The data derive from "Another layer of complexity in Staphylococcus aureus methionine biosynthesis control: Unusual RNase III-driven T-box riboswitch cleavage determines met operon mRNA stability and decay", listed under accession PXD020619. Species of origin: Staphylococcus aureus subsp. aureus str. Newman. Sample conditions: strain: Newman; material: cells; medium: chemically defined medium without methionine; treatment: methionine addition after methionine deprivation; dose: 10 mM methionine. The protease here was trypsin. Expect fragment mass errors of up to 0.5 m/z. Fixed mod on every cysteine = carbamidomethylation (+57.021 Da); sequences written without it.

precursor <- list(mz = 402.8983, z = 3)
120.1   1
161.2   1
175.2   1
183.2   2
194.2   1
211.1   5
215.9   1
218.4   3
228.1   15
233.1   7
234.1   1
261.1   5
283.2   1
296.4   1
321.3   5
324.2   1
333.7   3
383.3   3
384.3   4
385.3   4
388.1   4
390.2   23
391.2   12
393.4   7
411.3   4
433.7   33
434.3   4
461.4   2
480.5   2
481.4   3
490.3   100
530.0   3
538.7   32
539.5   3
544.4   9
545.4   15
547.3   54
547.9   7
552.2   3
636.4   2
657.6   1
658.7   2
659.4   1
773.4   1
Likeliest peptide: LNLSLTEDK(+8)R(+10)
Match probability: 99%
Competing matches: -
Precursor mass error: -0.3 ppm; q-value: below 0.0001; Source protein: Uncharacterized protein (NWMN_0376, A0A0H3KAU7); Residues: 25-34
Fragment annotation:
120.1   1 none
161.2   1 none
175.2   1 none
183.2   2 none
194.2   1 none
211.1   5 b2-NH3
215.9   1 none
218.4   3 none
228.1   15 b2
233.1   7 none
234.1   1 none
261.1   5 none
283.2   1 none
296.4   1 none
321.3   5 y2
324.2   1 none
333.7   3 y5++
383.3   3 none
384.3   4 none
385.3   4 none
388.1   4 none
390.2   23 y6++
391.2   12 none
393.4   7 none
411.3   4 b4-NH3
433.7   33 y7++
434.3   4 none
461.4   2 none
480.5   2 none
481.4   3 y8-H2O++
490.3   100 y8++
530.0   3 none
538.7   32 none
539.5   3 none
544.4   9 none
545.4   15 none
547.3   54 y9++
547.9   7 none
552.2   3 none
636.4   2 none
657.6   1 none
658.7   2 none
659.4   1 none
773.4   1 none